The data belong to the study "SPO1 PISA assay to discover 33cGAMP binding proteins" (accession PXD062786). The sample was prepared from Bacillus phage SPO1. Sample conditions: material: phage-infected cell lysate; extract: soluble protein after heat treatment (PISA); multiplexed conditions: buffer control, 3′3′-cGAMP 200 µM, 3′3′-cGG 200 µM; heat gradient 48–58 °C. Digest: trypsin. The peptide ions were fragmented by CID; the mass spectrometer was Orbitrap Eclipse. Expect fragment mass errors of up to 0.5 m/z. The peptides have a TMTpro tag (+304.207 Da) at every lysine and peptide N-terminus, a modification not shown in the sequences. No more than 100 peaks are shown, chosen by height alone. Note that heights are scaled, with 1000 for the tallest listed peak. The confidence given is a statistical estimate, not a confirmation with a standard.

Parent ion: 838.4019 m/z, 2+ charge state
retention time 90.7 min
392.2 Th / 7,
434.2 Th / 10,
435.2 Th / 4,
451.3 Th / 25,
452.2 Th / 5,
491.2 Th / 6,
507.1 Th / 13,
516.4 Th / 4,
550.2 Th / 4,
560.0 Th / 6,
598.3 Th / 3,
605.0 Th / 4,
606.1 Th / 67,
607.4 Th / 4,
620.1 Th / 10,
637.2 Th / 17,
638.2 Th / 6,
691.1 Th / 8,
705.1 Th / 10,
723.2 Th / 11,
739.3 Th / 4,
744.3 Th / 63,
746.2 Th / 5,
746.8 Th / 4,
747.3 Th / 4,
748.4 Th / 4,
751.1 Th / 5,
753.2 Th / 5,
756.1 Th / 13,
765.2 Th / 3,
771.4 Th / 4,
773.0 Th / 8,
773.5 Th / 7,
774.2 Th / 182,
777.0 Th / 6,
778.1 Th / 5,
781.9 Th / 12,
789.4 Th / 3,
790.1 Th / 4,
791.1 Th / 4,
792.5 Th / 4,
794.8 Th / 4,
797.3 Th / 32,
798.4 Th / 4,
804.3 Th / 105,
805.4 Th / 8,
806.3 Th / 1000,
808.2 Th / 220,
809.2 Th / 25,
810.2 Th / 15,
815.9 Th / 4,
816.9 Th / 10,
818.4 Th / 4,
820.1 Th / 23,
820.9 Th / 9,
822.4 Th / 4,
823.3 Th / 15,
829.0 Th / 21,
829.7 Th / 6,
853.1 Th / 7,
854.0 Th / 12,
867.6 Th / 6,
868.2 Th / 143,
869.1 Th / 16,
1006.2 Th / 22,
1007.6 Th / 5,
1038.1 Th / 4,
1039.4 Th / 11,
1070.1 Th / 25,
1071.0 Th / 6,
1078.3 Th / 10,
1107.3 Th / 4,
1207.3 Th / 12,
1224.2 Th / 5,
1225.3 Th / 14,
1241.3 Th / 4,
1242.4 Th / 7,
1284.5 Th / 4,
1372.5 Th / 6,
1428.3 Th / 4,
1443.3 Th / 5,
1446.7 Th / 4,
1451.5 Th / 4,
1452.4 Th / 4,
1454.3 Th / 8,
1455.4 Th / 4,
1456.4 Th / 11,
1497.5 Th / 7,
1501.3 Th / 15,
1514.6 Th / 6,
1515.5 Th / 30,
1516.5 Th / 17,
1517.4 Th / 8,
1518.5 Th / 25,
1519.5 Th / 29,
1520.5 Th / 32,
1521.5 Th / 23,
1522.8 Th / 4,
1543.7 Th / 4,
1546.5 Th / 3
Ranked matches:
1. SVDM[+15.9949]DPIFM[+15.9949]ER (0.99)
Mods: oxidation on M4 and oxidation on M9; Intensity explained: 21%; Cleavages seen: 3 of 10; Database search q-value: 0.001; Measured neutral mass: 1674.789 Da; Order taken from the database: S1-D3, M4-D5, P6-F8, M9-R11
Fragment annotation: y3 (451.3), y3 13C (452.2), b3 (606.1), y6 (808.2), y6 13C (809.2), parent-H2O²⁺ (829.0), b5 (868.2), b5 13C (869.1), y8 (1070.1), y8 13C (1071.0)